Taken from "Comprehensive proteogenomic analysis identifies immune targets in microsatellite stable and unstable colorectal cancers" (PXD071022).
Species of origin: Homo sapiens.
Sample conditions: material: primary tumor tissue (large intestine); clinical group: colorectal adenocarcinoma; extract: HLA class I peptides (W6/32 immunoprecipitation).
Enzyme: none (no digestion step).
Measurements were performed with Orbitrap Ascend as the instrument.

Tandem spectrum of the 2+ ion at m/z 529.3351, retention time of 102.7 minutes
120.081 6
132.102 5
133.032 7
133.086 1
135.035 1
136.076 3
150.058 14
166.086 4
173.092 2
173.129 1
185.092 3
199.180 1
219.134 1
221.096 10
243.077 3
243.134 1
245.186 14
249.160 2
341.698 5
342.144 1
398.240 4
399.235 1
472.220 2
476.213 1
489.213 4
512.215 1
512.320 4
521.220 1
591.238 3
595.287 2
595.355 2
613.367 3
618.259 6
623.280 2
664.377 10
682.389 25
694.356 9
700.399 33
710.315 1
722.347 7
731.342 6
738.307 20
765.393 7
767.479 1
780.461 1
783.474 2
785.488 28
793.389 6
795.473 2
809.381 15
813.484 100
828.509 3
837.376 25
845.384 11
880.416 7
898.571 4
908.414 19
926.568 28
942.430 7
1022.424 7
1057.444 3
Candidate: REIITSILL
How sure: 0.99
Other candidates: none
Modified residues: none
Elemental formula: C48H88N12O14
Precursor mass error: +1.3 ppm
Explained intensity: 51%
Bond coverage: 6 of 8
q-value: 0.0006
Observed mass: 1056.656 Da
Order not fixed by the main ion series: R1-I3
Fragment annotation: 132.102 (y_1 +L), 245.186 (y_2 +L), 399.235 (b_3 +REI), 512.320 (b_4 +I), 613.367 (b_5 +T), 700.399 (b_6 +S), 813.484 (b_7 +I), 926.568 (b_8 +L), 595.355 (b_5-H2O), 682.389 (b_6-H2O), 341.698 (b_6-H2O^2), 795.473 (b_7-H2O), 398.240 (b_7-H2O^2), 785.488 (a_7), 898.571 (a_8), 243.134 (internal EI)